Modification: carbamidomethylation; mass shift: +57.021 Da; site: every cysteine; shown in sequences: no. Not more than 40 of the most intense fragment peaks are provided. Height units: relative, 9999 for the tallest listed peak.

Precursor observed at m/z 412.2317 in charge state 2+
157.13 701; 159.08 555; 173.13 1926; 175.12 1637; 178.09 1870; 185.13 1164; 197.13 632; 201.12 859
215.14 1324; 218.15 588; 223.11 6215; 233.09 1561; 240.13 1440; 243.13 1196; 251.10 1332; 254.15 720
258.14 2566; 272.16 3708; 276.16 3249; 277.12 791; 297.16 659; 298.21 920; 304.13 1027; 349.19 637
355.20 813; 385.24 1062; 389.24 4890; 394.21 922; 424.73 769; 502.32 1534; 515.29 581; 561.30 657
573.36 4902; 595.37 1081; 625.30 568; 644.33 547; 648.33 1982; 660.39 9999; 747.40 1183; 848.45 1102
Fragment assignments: y2 276.16; y3 389.24; y4 502.32; y5 573.36; y6 660.39; b2 251.10; y2-H2O 258.14; b2-H2O 233.09; b3-H2O 304.13; a2 223.11; int. AI-CO 157.13; int. SA 159.08; int. AI 185.13; int. IE-CO 215.14; int. IE 243.13; int. SAI-H2O 254.15; int. SAI 272.16; int. AII 298.21; int. SAII 385.24
Best candidate: YSAIIEK, probability 0.99
PTMs: none
Chemical formula: C38H62N8O12
Monoisotopic mass: 822.4487 Da
Precursor error: +0.2 ppm
Intensity explained: 70%
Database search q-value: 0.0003
From protein: Phosphoenolpyruvate synthase (ppsA, O67899)
Species: Aquifex aeolicus
Observed mass: 822.449 Da
Termini: one end was not made by the enzyme

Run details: The sample was taken from Aquifex aeolicus. Sample conditions: strain: VF5; material: cells; medium: SME mineral medium with thiosulfate under H2/CO2; time: late exponential phase; extract: total protein extract (5% SDS), S-Trap digestion. The peptides result from digestion with trypsin. Setup: Q Exactive, HCD.